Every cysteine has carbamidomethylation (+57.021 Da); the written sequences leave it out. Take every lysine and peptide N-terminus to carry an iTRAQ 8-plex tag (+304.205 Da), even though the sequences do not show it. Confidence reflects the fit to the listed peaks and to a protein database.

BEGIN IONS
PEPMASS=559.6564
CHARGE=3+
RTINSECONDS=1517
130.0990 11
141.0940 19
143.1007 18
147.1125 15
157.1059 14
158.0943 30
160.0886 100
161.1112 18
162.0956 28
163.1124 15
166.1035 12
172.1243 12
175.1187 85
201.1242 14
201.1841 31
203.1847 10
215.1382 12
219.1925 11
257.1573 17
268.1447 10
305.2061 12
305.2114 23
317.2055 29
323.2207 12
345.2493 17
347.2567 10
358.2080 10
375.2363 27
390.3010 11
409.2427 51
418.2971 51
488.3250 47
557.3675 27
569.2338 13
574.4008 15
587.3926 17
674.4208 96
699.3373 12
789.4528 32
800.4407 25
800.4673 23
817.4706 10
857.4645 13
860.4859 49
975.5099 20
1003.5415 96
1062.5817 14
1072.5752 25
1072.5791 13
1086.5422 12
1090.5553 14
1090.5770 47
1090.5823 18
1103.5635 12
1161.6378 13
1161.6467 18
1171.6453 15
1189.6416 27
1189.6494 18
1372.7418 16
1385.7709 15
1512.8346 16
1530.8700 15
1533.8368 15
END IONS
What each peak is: y1-NH3 = 158.0943, y1 = 175.1187, int TV = 201.1242, int IT = 215.1382, y2-NH3 = 257.1573, whole tag = 305.2114, y3-NH3 = 358.2080, y3 = 375.2363, a1 = 390.3010, b4^2 = 409.2427, b1 = 418.2971, y4 = 488.3250, b2-NH3 = 557.3675, b2 = 574.4008, y5 = 587.3926, y6 = 674.4208, y7 = 789.4528, b4-NH3 = 800.4673, b4 = 817.4706, y8 = 860.4859, y9 = 975.5099, b6 = 1003.5415, a7 = 1062.5817, b7-H2O = 1072.5752, y10-NH3 = 1086.5422, b7 = 1090.5770, y10 = 1103.5635, a8 = 1161.6467, b8-H2O = 1171.6453, b8 = 1189.6494, b10-H2O = 1385.7709
Peptide: IRQDADSVITVR
Chance of being right: 99%
Close rivals: none
Theoretical neutral mass: 1675.9524 Da; Explained intensity: 60%; Bond coverage: 10 of 11; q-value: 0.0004; Protein match: Golgi resident protein GCP60 (Acbd3, Q8BMP6); Neutral mass: 1675.947 Da; Order not shown by the fragments: T10-V11

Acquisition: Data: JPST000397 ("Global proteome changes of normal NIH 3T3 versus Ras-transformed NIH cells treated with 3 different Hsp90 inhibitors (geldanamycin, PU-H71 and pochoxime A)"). Organism: Mus musculus. Sample conditions: material: cultured fibroblast cells; time: 24 h treatment; medium: DMEM with 10% fetal bovine serum; mixed in run: normal NIH-3T3 and Ras-transformed NIH-3T3 cells treated with vehicle (DMSO), geldanamycin, PU-H71 or pochoxime A. The peptides come from proteins digested with trypsin. The experiment used TripleTOF 5600 as its mass spectrometer.